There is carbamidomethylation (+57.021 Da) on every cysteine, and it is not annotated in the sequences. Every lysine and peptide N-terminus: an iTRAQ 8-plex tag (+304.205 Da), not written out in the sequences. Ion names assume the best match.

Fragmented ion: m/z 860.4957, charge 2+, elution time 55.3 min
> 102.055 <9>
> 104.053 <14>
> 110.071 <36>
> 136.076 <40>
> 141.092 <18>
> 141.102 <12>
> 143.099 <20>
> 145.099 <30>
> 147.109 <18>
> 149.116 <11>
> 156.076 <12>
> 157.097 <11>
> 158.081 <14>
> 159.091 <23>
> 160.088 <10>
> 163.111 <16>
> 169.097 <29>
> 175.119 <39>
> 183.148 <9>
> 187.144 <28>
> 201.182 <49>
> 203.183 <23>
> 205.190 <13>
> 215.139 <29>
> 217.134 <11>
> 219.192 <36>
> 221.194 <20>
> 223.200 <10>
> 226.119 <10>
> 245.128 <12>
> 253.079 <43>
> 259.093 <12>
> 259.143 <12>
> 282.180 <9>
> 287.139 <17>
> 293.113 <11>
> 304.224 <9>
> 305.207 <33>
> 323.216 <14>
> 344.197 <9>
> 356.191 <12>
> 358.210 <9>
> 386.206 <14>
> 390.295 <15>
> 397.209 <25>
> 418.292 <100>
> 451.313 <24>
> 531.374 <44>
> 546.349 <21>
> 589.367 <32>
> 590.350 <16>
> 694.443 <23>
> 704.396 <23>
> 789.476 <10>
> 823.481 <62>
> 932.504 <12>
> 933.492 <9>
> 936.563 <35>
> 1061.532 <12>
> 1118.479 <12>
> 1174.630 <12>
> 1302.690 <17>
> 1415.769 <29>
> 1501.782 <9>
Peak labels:
418.292  b1+
175.119  y1+
589.367  y5+
704.396  y6+
546.349  b2+
1302.690  y11+
1174.630  y10+
259.143  y2-NH3+
932.504  y8+
102.055  imm E
Likeliest peptide: LQIELDDLISTR - high
Mods: only the fixed ones
Chemical formula: C68[13C]7H130N19[15N]O25
Precursor error: +2.7 ppm
Bonds covered: 6 of 11
Organism: Penaeus vannamei
Residues whose order the peaks leave open: I3-E4, L5-D6, L8-T11

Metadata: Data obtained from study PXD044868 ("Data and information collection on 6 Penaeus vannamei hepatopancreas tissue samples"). Species of origin: Penaeus vannamei. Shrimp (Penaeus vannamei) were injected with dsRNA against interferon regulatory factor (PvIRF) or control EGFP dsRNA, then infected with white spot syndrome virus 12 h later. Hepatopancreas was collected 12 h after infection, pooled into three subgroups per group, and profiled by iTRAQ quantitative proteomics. Sample conditions: material: hepatopancreas; treatment: white spot syndrome virus infection; time: 12 h post infection. The protease used was trypsin. Mass spectrometer used: Q Exactive HF.